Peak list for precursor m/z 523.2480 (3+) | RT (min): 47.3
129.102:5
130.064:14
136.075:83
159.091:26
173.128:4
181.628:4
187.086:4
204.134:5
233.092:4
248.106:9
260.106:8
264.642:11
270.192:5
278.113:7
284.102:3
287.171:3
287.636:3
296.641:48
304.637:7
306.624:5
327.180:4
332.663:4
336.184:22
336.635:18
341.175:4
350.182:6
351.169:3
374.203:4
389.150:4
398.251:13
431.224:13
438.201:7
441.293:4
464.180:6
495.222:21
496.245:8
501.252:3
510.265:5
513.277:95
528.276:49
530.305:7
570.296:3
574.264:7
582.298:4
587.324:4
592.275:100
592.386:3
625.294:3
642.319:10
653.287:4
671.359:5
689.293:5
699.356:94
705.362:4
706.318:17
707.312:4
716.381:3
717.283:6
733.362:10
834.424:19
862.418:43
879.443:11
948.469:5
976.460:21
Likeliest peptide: RLQDWYNPGSM(ox)GK, high, 99%
Modified residues: oxidation on M11
Elemental formula: C68H102N20O21S
Theoretical neutral mass: 1566.7249 Da
Mass error: -1.7 ppm
Matched intensity: 80%
Bonds covered: 10 of 12
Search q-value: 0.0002
Protein: Photosystem I chlorophyll a/b-binding protein 3-1, chloroplastic (LHCA3, Q9SY97)
Protein positions: 170-182
Taxon: Arabidopsis thaliana
Stretches of unproven order: R1-L2, G12-K13
Ions assigned: y6 592.28, b4 513.28, b5 699.36, Y immonium 136.08, y6-CH4SO 528.28, y6++ 296.64, b6 862.42, W immonium 159.09, b7 976.46, y5 495.22, a6 834.42, y7 706.32, b3 398.25, y5-CH4SO 431.22, y6-CH4SO++ 264.64, y7-CH4SO 642.32, b4-NH3 496.25, y6-H2O 574.26, YN internal 278.11, y4 438.20, b5++ 350.18, a7 948.47, y1-H2O 129.10, a5 671.36, y2 204.13, b2 270.19, y7-NH3 689.29, b5-H2O++ 341.18, PGSM(ox) internal 389.15, y4-CH4SO 374.20, y3 351.17, y3-CH4SO 287.17, y6-H2O++ 287.64

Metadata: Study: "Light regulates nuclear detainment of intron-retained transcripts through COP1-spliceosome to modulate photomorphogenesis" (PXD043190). Sampled organism(s): Arabidopsis thaliana. Sample conditions: genotype: DCS3 overexpression (HA tag); treatment: immunoprecipitation bait DCS3 (HA tag). Digestion protease: trypsin. The peptide ions were fragmented by HCD; the mass spectrometer was Orbitrap Fusion.